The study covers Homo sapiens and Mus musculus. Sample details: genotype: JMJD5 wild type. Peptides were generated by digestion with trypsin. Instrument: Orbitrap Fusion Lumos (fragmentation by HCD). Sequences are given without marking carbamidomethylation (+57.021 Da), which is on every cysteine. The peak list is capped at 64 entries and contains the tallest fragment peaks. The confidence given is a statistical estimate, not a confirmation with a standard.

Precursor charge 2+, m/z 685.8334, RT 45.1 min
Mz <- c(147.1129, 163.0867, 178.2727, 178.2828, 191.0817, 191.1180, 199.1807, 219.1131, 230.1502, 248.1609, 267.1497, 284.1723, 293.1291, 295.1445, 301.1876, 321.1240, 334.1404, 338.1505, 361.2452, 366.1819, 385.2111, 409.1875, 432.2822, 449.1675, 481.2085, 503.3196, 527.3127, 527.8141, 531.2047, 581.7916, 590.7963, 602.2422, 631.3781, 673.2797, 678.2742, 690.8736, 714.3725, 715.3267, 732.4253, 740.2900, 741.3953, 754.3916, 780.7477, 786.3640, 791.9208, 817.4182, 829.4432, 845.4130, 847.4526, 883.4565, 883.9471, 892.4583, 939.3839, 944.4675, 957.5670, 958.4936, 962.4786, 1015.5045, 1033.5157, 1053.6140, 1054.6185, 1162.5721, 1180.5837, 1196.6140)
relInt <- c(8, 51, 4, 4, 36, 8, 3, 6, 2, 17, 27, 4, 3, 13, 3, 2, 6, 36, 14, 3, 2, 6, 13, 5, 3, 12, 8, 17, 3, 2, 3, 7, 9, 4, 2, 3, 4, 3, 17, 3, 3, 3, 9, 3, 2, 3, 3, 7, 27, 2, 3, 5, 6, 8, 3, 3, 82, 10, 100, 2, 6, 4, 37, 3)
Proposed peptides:
* [Carbamyl]-FFADDTQAALTK - 0.85
Monoisotopic mass: 1369.6514 Da
Mass error: +0.6 ppm
Explained intensity: 75%
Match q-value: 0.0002
Protein match: E3 UFM1-protein ligase 1 (UFL1, O94874)
Order not fixed by the main ion series: none
Assignments:
147.1129  y1
163.0867  a1
191.0817  b1
191.1180  int(FA-28)
219.1131  int(FA)
230.1502  y2-18
248.1609  y2
334.1404  int(FAD)
338.1505  b2
361.2452  y3
409.1875  b3
432.2822  y4
449.1675  int(FADD)
503.3196  y5
581.7916  y11-18(2+)
590.7963  y11(2+)
631.3781  y6
732.4253  y7
740.2900  b6
829.4432  y8-18
847.4526  y8
939.3839  b8
944.4675  y9-18
962.4786  y9
1015.5045  y10-18
1033.5157  y10
1162.5721  y11-18
1180.5837  y11